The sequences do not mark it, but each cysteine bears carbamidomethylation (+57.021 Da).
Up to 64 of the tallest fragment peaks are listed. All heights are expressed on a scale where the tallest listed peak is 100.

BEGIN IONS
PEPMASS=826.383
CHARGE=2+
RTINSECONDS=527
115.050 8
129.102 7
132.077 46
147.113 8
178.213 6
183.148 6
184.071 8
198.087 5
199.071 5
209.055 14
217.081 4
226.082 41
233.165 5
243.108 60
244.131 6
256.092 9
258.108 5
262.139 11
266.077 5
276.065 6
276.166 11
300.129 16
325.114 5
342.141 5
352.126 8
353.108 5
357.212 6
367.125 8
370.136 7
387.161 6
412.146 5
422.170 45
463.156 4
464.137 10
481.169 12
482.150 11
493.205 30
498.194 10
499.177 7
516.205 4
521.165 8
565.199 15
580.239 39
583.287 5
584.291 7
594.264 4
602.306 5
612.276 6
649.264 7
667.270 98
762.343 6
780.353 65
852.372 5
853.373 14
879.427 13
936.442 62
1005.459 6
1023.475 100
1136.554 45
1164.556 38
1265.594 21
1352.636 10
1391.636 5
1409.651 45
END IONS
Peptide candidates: {"NQGSELSGVISSACDK": "99%"}
Precursor neutral mass: 1650.751 Da
Residues whose order the peaks leave open: N1-Q2
Identified fragments:
- y1+, 147.11
- y2+, 262.14
- y3+, 422.17
- y4+, 493.21
- y5+, 580.24
- y6+, 667.27
- y7+, 780.35
- y8+, 879.43
- y9+, 936.44
- y10+, 1023.48
- y11+, 1136.55
- y12+, 1265.59
- y13+, 1352.64
- y14+, 1409.65
- b2+, 243.11
- b3+, 300.13
- b4+, 387.16
- b5+, 516.21
- y1-H2O+, 129.10
- y2-H2O+, 244.13
- y6-H2O+, 649.26
- y7-H2O+, 762.34
- y10-H2O+, 1005.46
- y14-H2O+, 1391.64
- b2-NH3+, 226.08
- b4-NH3+, 370.14
- b5-H2O+, 498.19
- b5-NH3+, 499.18
- internal-SE-H2O, 199.07
- internal-SE, 217.08
- internal-CD, 276.07
- internal-LSGV, 357.21

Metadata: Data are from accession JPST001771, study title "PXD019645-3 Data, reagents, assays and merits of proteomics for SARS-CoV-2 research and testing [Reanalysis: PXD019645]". Conditions of this sample: material: cells. Digested with trypsin. Data were collected on Orbitrap Fusion Lumos.